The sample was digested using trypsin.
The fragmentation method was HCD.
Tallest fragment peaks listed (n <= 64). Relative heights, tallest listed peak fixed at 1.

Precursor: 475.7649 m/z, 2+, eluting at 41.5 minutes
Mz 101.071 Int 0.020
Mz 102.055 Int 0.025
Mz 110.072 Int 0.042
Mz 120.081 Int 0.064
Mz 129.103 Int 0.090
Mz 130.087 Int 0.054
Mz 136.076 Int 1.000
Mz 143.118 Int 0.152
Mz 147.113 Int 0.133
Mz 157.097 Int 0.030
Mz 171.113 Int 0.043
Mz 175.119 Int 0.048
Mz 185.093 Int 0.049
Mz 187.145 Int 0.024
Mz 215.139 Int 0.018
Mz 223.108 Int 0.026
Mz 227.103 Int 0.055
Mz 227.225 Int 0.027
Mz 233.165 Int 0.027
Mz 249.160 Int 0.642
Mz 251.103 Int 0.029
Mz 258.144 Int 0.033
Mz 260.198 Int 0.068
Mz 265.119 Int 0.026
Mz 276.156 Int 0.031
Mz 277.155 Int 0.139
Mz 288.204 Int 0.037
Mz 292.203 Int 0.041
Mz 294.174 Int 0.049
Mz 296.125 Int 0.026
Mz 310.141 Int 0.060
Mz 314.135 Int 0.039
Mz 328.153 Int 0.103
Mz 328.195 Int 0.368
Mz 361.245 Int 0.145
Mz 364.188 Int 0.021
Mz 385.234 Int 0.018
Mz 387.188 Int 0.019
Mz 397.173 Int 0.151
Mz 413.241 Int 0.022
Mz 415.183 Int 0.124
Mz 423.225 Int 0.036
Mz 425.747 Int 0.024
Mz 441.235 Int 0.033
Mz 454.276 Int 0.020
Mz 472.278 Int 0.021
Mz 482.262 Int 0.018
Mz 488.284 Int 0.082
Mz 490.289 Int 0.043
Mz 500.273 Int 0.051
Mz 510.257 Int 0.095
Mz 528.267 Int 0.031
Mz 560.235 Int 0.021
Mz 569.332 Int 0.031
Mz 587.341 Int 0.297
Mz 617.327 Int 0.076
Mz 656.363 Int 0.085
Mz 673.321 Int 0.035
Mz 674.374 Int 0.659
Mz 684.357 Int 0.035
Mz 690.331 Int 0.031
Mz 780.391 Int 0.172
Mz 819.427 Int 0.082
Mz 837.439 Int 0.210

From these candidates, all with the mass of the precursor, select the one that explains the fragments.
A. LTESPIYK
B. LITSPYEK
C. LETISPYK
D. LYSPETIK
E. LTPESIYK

D fits best. In terms of matched b and y ions, the counts are 4 for A, 3 for B, 2 for C, 10 for D and 5 for E.

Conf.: very strong, 99%
Fragment assignments: imm E = 102.055, y1-H2O = 129.103, y1-NH3 = 130.087, imm Y = 136.076, y1 = 147.113, internal-SP-CO = 157.097, internal-SP = 185.093, internal-TI-CO = 187.145, internal-TI = 215.139, internal-YS-CO = 223.108, internal-PE = 227.103, a2 = 249.160, internal-YS = 251.103, y2 = 260.198, b2 = 277.155, y5 2+ = 294.174, internal-SPE-H2O = 296.125, internal-PET-H2O = 310.141, internal-SPE = 314.135, internal-PET = 328.153, y3 = 361.245, b3 = 364.188, internal-SPET = 415.183, internal-PETI = 441.235, y4-H2O = 472.278, y4 = 490.289, y5-H2O = 569.332, y5 = 587.341, y6-H2O = 656.363, b6-H2O = 673.321, y6 = 674.374, y7-H2O = 819.427, y7 = 837.439